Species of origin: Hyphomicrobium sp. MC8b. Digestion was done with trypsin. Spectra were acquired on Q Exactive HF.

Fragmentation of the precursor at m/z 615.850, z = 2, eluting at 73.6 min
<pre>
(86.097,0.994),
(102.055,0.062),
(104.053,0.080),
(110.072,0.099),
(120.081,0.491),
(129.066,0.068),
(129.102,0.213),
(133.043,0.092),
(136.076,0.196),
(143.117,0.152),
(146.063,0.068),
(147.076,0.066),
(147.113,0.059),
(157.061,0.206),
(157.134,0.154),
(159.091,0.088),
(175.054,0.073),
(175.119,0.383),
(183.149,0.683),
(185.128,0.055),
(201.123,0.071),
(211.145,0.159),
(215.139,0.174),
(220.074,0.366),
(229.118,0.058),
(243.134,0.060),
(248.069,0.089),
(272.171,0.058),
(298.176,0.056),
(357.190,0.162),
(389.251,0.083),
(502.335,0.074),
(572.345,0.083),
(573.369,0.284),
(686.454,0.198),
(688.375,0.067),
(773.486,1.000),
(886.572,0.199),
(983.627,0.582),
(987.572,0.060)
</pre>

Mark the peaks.
175.119 y1 +R
389.251 y3 +TI
502.335 y4 +I
573.369 y5 +A
686.454 y6 +L
773.486 y7 +S
886.572 y8 +I
983.627 y9 +P
248.069 b2 +C(cam)S
133.043 a1
220.074 a2
157.134 int LA-28
183.149 int PI-28
185.128 int LA
201.123 int IS
211.145 int PI
215.139 int IT
298.176 int SPI
86.097 Imm-L/I

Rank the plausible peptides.
C(cam)SPISLAITIR
ID confidence: 99%

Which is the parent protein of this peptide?
3-hydroxyisobutyryl-CoA hydrolase (SAMN04488557_1932, A0A1I7NF80, Hyphomicrobium facile), residues 276 to 286.